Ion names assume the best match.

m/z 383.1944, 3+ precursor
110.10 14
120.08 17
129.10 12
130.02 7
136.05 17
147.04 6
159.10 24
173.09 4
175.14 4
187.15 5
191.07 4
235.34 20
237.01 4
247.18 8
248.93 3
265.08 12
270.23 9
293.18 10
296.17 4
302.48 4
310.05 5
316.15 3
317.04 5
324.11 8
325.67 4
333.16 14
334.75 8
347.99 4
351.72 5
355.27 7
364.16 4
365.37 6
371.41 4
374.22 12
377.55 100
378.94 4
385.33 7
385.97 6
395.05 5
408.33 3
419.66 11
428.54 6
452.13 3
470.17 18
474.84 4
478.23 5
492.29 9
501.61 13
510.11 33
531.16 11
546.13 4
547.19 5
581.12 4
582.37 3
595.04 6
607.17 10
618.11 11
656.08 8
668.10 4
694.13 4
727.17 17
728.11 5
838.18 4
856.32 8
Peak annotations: 147.04 is y(1) +K, 333.16 is y(2) +W, 470.17 is y(3) +H, 727.17 is y(5) +AW, 364.16 is y(5)++, 856.32 is y(6) +E, 510.11 is y(7)++ +Y, 129.10 is y(1)-H2O, 452.13 is y(3)-H2O, 419.66 is y(6)-H2O++, 334.75 is b(7)+++ or y(7)-H2O+++, 492.29 is b(7)-H2O++ or b(4), 377.55 is parent-H2O+++, 110.10 is imm. H, 136.05 is imm. Y, 159.10 is imm. W, 728.11 is y(5) isotope
Candidate: KYEAWHWK
Match confidence: firm, 99%
Modifications: none; Molecular formula: C57H74N14O12; Calculated monoisotopic mass: 1146.5611 Da; Precursor mass error: +0.3 ppm; Explained intensity: 50%; Bonds covered: 6 of 7; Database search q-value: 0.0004; Precursor neutral mass: 1146.561 Da

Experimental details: The protease here was trypsin. Spectra from Orbitrap Fusion Lumos, fragmentation method HCD. Fragment tolerance: 0.5 m/z.